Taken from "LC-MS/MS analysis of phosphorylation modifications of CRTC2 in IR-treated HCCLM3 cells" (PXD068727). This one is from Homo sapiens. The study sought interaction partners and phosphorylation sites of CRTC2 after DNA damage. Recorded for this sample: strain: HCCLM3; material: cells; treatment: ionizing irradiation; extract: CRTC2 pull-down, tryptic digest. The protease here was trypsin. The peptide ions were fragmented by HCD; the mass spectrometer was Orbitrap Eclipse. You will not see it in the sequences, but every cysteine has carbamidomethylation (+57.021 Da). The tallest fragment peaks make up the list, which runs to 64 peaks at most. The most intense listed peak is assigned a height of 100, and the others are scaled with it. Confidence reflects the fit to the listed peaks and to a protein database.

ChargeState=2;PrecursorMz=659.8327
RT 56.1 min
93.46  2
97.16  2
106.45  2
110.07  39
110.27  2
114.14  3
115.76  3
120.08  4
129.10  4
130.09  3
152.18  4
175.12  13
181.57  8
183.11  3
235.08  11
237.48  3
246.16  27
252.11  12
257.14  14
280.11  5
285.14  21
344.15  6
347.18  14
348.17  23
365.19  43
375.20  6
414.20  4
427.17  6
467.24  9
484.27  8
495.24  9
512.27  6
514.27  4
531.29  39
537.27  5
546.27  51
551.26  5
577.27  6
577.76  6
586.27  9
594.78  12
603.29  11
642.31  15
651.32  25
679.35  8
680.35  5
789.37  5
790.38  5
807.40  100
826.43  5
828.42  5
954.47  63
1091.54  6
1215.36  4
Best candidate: LNHFFEGVEAR
Probability correct: 99%
Modified residues: none
Calculated mass: 1317.6466 Da
Precursor mass error: +3.2 ppm
Intensity explained: 76%
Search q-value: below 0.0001
Order not shown by the fragments: F5-E6, G7-V8
Peak assignments: 110.07 -> H immonium, 120.08 -> F immonium, 175.12 -> y1+, 246.16 -> y2+, 252.11 -> internal NH, 257.14 -> y5-H2O++, 285.14 -> internal HF, 347.18 -> b3-H2O+, 348.17 -> b3-NH3+, 365.19 -> b3+, 375.20 -> y3+, 414.20 -> b7-H2O++, 495.24 -> b4-NH3+, 531.29 -> y5+, 546.27 -> y9++, 594.78 -> y10-NH3++, 603.29 -> y10++, 651.32 -> precursor-NH3++, 790.38 -> y7-NH3+, 807.40 -> y7+, 954.47 -> y8+, 1091.54 -> y9+